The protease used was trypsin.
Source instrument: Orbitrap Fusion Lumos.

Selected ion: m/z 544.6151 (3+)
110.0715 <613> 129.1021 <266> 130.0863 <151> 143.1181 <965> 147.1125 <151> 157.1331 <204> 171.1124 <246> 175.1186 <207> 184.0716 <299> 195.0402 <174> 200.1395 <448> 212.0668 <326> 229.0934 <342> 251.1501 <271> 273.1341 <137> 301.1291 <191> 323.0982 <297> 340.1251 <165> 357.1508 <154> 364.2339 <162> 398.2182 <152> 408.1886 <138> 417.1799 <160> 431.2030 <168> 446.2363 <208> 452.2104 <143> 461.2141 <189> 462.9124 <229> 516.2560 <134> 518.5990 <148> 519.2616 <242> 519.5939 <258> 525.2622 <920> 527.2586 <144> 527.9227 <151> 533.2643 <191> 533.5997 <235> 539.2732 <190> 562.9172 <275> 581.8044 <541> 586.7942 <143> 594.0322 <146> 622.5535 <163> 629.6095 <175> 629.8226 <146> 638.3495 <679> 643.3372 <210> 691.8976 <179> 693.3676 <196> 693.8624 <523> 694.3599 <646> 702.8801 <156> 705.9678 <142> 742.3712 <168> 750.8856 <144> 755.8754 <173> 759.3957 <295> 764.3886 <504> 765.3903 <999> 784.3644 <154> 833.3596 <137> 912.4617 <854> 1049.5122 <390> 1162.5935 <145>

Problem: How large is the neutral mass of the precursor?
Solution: Neutral mass = 3 × (m/z − 1.00728) = 1630.823 Da.

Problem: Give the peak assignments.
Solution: y1 147.11, y5 694.36, y6 765.39, y7 912.46, y8 1049.51, y8++ 525.26, y9 1162.59, y9++ 581.80, y10++ 638.35, y12++ 759.40, b2 229.09, b3 357.15, y1-H2O 129.10, y1-NH3 130.09, y8-H2O++ 516.26, y10-NH3++ 629.82, y11-H2O++ 693.37, y11-NH3++ 693.86, y12-NH3++ 750.89, b2-NH3 212.07, b3-NH3 340.13, int LH 251.15, int LLH 364.23, int LHF 398.22, immonium H 110.07

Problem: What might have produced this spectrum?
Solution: NNQLLHFAFREDK
Match probability: 99%
Competing matches: n/a

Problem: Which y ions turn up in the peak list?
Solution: y1, y5, y6, y7, y8, y9, y10 and y12.

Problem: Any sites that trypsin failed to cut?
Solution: The missed-cleavage count is 1, with no cut after R10.

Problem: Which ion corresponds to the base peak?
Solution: For m/z 765.3903, the assignment is y6: the last 6 residues (AFREDK), charge 1+.